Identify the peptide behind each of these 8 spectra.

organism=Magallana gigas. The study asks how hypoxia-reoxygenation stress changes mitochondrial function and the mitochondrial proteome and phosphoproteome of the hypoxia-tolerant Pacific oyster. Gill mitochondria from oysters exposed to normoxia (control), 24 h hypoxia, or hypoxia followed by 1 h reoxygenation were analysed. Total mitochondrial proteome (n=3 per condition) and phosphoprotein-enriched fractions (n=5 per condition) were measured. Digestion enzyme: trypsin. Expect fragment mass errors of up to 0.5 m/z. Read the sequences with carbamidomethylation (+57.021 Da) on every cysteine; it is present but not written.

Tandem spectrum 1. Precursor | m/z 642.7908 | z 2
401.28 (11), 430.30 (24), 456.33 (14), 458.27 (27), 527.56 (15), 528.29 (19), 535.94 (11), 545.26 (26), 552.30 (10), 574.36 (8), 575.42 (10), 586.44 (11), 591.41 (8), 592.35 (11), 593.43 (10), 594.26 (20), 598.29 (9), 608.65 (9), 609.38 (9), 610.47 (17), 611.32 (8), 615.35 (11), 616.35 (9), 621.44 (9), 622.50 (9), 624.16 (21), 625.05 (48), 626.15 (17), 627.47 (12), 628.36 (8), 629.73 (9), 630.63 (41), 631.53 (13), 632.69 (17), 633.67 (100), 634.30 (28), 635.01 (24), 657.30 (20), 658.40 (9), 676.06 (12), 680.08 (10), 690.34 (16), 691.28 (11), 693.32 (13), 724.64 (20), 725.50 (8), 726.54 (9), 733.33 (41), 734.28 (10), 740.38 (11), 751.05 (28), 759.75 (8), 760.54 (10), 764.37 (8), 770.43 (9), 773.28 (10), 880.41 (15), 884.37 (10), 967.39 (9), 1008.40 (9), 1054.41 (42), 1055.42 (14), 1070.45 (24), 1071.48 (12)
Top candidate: VMSSFGMSGPER
Assignment confidence: high, 99%
Close rivals: none close
Precursor neutral mass: 1283.567 Da | Order not fixed by the main ion series: V1-M2, G6-M7, P10-R12
Fragment annotation:
401.28 y3
458.27 y4
545.26 y5
552.30 b5
633.67 p-H2O 2+
733.33 y7
734.28 y7 13C
740.38 b7
880.41 y8
884.37 b9
967.39 y9
1054.41 y10
1055.42 y10 13C

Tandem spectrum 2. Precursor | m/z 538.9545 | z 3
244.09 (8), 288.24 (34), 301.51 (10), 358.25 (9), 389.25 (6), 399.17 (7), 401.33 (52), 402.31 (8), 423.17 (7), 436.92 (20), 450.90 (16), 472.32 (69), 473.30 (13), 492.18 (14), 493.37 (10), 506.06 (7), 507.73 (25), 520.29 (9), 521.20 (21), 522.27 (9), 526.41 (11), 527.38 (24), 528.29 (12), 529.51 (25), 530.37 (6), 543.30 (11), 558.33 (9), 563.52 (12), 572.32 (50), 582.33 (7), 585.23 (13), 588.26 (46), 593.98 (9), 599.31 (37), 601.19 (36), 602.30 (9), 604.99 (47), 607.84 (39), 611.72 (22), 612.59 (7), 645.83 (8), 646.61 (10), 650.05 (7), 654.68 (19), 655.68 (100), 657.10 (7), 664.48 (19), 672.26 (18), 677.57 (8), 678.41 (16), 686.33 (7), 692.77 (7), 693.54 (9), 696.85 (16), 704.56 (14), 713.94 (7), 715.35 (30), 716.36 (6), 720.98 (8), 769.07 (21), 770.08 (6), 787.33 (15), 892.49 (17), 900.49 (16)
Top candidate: DKWIEDLNEAIIR
Assignment confidence: high, 99%
Close rivals: none close
Precursor neutral mass: 1613.842 Da | Order not fixed by the main ion series: D1-K2, W3-I4
Fragment annotation:
244.09 b2
288.24 y2
358.25 y6 2+
401.33 y3
450.90 b7 2+
472.32 y4
473.30 y4 13C
507.73 b8 2+
543.30 b4
572.32 b9 2+
601.19 y5
602.30 y5 13C
607.84 b10 2+
664.48 b11 2+
672.26 b5
686.33 y11 2+
715.35 y6
716.36 y6 13C
720.98 b12 2+
787.33 b6
900.49 b7

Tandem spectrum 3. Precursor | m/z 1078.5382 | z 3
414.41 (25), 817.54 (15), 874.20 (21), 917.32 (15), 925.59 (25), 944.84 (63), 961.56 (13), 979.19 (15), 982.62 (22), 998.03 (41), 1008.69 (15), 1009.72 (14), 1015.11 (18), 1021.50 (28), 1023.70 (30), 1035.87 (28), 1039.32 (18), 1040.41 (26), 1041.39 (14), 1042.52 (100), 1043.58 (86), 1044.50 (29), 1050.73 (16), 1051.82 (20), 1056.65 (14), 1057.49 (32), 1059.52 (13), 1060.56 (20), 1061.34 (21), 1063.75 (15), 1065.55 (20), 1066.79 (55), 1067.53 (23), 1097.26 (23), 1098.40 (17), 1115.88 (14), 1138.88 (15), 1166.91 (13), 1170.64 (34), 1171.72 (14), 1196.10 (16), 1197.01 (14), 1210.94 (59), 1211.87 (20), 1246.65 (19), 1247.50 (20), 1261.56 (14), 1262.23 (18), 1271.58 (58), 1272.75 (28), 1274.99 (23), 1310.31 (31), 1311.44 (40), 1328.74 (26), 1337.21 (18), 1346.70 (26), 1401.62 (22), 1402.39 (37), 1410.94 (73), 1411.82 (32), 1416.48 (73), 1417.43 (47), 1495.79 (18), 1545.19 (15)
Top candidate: ELCPDAKHELELVEADLTKPESWEPAVK
Assignment confidence: fairly high, 90%
Close rivals: none close
Precursor neutral mass: 3232.593 Da | Order not fixed by the main ion series: P4-D5, H8-L10, E11-D16, P20-E24, P25-K28
Fragment annotation:
414.41 y4
925.59 b16 2+
944.84 y25 3+
998.03 y26 3+
1021.50 y18 2+
1023.70 b18-H2O 2+
1035.87 y27 3+
1042.52 y9
1170.64 y10
1171.72 y10 13C
1210.94 y21 2+
1271.58 y11
1272.75 y11 13C
1274.99 y22 2+
1310.31 y23 2+
1337.21 b23-H2O 2+
1410.94 b24 2+
1416.48 y25 2+

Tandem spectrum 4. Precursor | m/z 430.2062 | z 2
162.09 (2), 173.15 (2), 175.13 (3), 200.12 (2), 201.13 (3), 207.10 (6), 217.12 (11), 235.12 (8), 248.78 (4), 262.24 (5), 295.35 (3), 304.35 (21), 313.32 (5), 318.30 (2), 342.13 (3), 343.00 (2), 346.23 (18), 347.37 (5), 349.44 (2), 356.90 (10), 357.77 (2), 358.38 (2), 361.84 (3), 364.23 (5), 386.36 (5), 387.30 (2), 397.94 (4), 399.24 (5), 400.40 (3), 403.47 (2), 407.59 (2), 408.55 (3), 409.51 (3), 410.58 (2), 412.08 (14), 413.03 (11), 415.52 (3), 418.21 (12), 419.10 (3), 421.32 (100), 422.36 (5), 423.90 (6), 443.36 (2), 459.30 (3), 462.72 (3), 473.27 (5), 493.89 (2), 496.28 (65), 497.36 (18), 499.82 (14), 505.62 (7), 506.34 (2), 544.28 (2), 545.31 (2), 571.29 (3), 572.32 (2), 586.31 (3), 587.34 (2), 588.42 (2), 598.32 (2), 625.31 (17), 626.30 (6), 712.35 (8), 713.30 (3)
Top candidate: FSEPHSR
Assignment confidence: high, 99%
Close rivals: none close
Precursor neutral mass: 858.398 Da | Order not fixed by the main ion series: none
Fragment annotation:
175.13 y1
207.10 a2
217.12 b2-H2O
235.12 b2
262.24 y2
304.35 y5-H2O 2+
346.23 b3-H2O
356.90 y6 2+
364.23 b3
399.24 y3
421.32 p-H2O 2+
496.28 y4
497.36 y4 13C
598.32 b5
625.31 y5
626.30 y5 13C
712.35 y6
713.30 y6 13C

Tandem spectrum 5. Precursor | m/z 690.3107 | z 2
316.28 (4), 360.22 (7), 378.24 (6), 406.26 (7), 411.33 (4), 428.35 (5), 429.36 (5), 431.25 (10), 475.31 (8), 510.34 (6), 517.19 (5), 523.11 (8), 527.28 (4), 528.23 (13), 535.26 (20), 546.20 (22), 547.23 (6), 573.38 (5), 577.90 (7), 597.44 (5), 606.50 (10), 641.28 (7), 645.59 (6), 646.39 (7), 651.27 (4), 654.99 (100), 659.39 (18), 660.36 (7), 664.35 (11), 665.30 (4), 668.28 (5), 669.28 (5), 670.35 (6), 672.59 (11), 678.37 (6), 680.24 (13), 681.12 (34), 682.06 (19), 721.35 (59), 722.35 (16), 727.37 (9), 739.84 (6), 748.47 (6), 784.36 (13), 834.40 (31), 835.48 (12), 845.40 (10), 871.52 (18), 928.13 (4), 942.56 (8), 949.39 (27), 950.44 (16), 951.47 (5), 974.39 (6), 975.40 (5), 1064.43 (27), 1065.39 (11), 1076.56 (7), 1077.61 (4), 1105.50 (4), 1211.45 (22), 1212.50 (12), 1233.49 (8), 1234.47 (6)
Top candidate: APFDDLGEEMQK
Assignment confidence: high, 99%
Close rivals: none close
Precursor neutral mass: 1378.607 Da | Order not fixed by the main ion series: none
Fragment annotation:
316.28 b3
406.26 y3
431.25 b4
475.31 y8 2+
517.19 y4-H2O
528.23 b5-H2O
535.26 y4
546.20 b5
547.23 b5 13C
606.50 y10 2+
641.28 b6-H2O
654.99 y11 2+
659.39 b6
660.36 b6 13C
664.35 y5
665.30 y5 13C
681.12 p-H2O 2+
721.35 y6
722.35 y6 13C
834.40 y7
835.48 y7 13C
845.40 b8
949.39 y8
950.44 y8 13C
974.39 b9
975.40 b9 13C
1064.43 y9
1065.39 y9 13C
1105.50 b10
1211.45 y10
1212.50 y10 13C
1233.49 b11
1234.47 b11 13C

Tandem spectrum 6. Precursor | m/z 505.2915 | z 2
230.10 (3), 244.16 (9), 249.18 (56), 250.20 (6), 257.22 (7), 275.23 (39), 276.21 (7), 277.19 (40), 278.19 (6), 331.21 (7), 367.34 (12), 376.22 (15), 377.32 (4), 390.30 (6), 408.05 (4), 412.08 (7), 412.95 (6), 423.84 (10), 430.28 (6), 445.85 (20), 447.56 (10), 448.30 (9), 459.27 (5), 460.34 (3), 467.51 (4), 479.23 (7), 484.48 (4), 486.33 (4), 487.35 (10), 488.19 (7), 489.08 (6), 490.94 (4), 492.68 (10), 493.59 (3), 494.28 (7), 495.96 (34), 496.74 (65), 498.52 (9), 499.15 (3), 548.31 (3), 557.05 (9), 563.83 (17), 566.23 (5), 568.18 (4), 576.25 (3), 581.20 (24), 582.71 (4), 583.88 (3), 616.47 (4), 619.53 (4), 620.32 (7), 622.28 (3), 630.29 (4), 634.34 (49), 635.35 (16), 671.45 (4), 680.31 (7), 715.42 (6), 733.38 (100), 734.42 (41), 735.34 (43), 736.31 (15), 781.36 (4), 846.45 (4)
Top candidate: YLVMIDKK
Assignment confidence: high, 99%
Close rivals: none close
Precursor neutral mass: 1008.568 Da | Order not fixed by the main ion series: M4-I5
Fragment annotation:
249.18 a2
257.22 y2-H2O
275.23 y2
277.19 b2
367.34 y6 2+
376.22 b3
377.32 b3 13C
390.30 y3
423.84 y7 2+
479.23 a4
486.33 y4-NH3
496.74 p-H2O 2+
620.32 b5
634.34 y5
635.35 y5 13C
715.42 y6-H2O
733.38 y6
734.42 y6 13C
735.34 b6
736.31 b6 13C

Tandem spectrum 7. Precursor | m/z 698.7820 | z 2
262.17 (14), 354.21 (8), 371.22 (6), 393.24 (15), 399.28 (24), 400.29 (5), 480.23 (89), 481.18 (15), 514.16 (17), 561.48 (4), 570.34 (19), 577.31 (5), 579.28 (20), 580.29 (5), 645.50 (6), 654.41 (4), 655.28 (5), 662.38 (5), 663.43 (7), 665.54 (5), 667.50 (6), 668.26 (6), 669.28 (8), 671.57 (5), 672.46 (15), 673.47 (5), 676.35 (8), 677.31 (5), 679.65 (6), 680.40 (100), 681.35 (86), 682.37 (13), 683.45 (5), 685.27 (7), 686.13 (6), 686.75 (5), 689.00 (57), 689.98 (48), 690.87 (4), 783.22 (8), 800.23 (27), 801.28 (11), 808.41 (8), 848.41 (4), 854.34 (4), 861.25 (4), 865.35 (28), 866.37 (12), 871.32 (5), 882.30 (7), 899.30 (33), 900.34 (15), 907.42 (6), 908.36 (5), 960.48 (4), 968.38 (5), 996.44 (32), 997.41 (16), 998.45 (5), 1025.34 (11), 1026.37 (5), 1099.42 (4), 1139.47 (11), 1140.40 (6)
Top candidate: EQNCGNDVSMSR
Assignment confidence: high, 99%
Close rivals: none close
Precursor neutral mass: 1395.549 Da | Order not fixed by the main ion series: E1-Q2, N6-D7, S11-R12
Fragment annotation:
262.17 y2
354.21 b3-H2O
393.24 y3
480.23 y4
481.18 y4 13C
514.16 b4-H2O
570.34 y10 2+
579.28 y5
580.29 y5 13C
676.35 y6-H2O
685.27 b6-H2O
800.23 b7-H2O
808.41 y7
848.41 y8-NH3
865.35 y8
866.37 y8 13C
899.30 b8-H2O
1025.34 y9
1026.37 y9 13C
1139.47 y10
1140.40 y10 13C

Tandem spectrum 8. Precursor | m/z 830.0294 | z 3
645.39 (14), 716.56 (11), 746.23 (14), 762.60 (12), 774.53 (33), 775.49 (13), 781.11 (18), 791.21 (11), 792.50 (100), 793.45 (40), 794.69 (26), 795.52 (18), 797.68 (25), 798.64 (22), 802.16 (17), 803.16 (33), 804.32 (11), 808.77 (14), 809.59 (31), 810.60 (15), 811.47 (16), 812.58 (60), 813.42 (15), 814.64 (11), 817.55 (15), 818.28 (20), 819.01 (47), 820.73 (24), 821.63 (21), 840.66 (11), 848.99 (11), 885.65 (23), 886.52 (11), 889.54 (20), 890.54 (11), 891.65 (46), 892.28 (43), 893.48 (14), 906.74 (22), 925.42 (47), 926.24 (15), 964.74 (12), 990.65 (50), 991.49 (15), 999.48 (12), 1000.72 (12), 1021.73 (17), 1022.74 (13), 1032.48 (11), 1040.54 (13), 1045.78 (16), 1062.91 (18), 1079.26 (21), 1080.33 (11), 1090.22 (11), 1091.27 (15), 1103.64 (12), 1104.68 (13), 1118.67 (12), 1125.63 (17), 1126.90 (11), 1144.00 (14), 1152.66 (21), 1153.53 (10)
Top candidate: SPFDDDTGRDDLNM[Oxidation]TPGFSQTR
Assignment confidence: fairly high, 90%
Close rivals: none close
Precursor neutral mass: 2487.066 Da | Order not fixed by the main ion series: S1-P2, D5-N13, M14-T15, P16-F18, S19-R22
Fragment annotation:
792.50 y7
793.45 y7 13C
848.99 b15 2+
990.65 b18-H2O 2+
999.48 b18 2+
1021.73 y18 2+
1040.54 y9
1079.26 y19 2+
1152.66 y20 2+